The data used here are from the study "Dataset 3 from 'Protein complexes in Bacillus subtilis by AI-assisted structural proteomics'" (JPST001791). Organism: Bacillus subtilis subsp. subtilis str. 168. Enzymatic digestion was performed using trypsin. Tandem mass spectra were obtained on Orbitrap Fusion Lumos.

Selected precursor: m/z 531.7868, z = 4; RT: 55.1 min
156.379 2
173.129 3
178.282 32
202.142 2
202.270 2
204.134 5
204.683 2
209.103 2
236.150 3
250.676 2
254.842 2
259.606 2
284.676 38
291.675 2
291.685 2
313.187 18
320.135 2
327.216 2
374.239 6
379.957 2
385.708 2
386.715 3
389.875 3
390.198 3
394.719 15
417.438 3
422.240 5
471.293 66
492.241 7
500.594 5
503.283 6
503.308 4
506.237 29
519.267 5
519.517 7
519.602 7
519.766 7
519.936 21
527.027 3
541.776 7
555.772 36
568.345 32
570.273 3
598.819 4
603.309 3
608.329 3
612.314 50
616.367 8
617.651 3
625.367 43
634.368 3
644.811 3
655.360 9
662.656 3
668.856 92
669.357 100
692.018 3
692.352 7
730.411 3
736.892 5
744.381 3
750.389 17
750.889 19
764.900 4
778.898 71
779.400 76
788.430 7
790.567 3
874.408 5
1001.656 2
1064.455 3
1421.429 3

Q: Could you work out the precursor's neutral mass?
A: Result 2123.118 Da; calc: (m/z − 1.00728) × 4.

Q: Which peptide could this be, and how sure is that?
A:
* MRQETLDHVLLYGPPGLGK (0.99)

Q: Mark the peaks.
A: 204.134 (y2); 374.239 (y4); 471.293 (y5); 236.150 (y5++); 568.345 (y6); 284.676 (y6++); 625.367 (y7); 313.187 (y7++); 788.430 (y8); 394.719 (y8++); 874.408 (b7); 506.237 (b8++); 555.772 (b9++); 612.314 (b10++); 668.856 (b11++); 750.389 (b12++); 500.594 (b12+++); 778.898 (b13++); 519.602 (b13+++); 603.309 (b16+++); 422.240 (PPGLG internal); 669.357 (b11++ isotope); 750.889 (b12++ isotope); 779.400 (b13++ isotope)